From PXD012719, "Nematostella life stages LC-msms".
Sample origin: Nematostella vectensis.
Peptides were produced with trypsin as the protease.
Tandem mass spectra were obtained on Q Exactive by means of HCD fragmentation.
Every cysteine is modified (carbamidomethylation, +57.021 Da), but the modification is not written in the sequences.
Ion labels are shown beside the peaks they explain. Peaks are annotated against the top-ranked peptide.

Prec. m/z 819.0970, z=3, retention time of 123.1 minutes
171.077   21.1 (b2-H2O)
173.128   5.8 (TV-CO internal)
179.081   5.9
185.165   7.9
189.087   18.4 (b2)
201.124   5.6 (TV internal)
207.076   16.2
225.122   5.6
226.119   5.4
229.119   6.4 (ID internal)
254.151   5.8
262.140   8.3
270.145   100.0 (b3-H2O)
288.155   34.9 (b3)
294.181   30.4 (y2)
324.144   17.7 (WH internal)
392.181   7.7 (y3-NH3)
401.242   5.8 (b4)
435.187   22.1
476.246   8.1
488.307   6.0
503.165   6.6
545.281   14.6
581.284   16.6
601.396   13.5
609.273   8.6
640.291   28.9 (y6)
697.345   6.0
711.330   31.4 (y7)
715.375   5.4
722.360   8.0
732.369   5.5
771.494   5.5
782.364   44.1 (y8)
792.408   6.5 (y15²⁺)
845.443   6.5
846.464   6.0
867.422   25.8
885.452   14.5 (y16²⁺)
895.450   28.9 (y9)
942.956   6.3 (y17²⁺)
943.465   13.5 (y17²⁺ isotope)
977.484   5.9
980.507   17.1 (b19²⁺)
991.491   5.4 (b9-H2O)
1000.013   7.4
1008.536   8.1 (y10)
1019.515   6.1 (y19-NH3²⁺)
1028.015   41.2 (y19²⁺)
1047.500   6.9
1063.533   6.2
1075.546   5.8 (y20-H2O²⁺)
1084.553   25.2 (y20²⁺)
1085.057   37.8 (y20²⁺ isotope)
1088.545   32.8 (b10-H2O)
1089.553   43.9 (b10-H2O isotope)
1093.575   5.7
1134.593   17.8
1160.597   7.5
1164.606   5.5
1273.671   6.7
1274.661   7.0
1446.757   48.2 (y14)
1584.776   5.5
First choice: STVLGIDWHPNNLLLAAGSSDFK (0.90)
PTMs: none
Chemical formula: C111H171N29O34
Mass error: +6.0 ppm
Backbone bonds with an ion: 14 of 22
From protein: Actin-related protein 2/3 complex subunit (NEMVEDRAFT_v1g236117, A7SZA7)
Position in protein: 146-168
Neutral mass: 2454.269 Da